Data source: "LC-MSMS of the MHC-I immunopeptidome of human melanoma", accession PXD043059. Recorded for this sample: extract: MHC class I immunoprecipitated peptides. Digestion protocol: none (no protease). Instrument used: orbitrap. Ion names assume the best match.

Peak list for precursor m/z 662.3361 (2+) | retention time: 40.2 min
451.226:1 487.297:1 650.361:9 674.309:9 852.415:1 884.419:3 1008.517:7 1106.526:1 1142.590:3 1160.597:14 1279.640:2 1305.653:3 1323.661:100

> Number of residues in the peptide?
The peptide has 11 residues.

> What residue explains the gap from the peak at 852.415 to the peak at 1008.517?
Observed 156.102, residue mass 156.101, matched to arginine (R).

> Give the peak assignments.
y5 650.361; y7 852.415; y8 1008.517; b6 674.309; b8²⁺ 451.226; b10 1142.590; y9-NH3 1106.526; b8-NH3 884.419; parent 1323.661

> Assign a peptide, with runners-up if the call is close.
VTDRSDARLQY (near certain, 99%)

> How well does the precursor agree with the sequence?
Error -0.2 ppm vs. calculated m/z 662.3362.